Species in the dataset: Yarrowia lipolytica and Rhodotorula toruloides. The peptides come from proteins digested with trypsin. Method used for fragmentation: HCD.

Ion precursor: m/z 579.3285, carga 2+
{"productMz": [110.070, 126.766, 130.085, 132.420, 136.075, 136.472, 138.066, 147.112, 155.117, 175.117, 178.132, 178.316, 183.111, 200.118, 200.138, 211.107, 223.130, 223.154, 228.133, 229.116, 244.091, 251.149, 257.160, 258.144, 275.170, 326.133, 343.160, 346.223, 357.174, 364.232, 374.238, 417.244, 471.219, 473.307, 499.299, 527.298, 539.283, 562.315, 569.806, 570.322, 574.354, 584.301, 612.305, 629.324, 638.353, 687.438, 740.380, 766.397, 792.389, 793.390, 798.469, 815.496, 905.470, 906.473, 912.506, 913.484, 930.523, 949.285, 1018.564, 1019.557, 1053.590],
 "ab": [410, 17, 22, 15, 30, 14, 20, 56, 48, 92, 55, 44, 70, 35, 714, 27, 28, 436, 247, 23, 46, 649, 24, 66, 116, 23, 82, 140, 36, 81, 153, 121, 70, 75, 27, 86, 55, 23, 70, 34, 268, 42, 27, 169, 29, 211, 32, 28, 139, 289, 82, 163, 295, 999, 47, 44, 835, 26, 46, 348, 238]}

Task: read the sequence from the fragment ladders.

Precursor m/z 579.3285, charge 2+, neutral mass 1156.642 Da.

The y series goes from the C-terminus, and its starting value is water plus a proton (19.018):
y1 147.112: +128.094 = K
y2 275.170: +128.058 = Q
y3 374.238: +99.068 = V
y4 473.307: +99.069 = V
y5 574.354: +101.047 = T
y6 687.438: +113.084 = L/I
y7 815.496: +128.058 = Q
y8 930.523: +115.027 = D
End of the y ladder to MH+: 227.13 = a gap that fits A + R, or L/I + N, or Q + V (order open)

Reading from the N-terminal end, the b series starts at a proton (1.007):
b2 228.133: +227.126 = a gap that fits A + R, or L/I + N, or Q + V (order open)
b3 343.160: +115.027 = D
b4 471.219: +128.059 = Q
b5 584.301: +113.082 = L/I

These steps get as far as [227.126 Da]DQLTVVQK, leaving the gaps open. L is written for L/I.

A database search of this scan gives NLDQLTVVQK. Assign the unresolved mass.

227.126 Da is NL, whose residues add up to 227.127.
The peptide's calculated mass is 1156.645 Da.

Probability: 0.99
Assigned peaks:
- 147.112: y_1
- 275.170: y_2
- 374.238: y_3
- 473.307: y_4
- 574.354: y_5
- 687.438: y_6
- 815.496: y_7
- 930.523: y_8
- 228.133: b_2
- 343.160: b_3
- 471.219: b_4
- 584.301: b_5
- 130.085: y_1-NH3
- 257.160: y_2-H2O
- 258.144: y_2-NH3
- 798.469: y_7-NH3
- 912.506: y_8-H2O
- 211.107: b_2-NH3
- 326.133: b_3-NH3
- 200.138: a_2
- 570.322: precursor-H2O++
- 357.174: internal LDQ
Looks chimeric with: HLLYPDIER (2+, m/z 578.31): y_1 175.117, b_2 251.149, b_3 364.232, y_3 417.244, b_4 527.298, y_5 629.324, y_6 792.389, y_7 905.470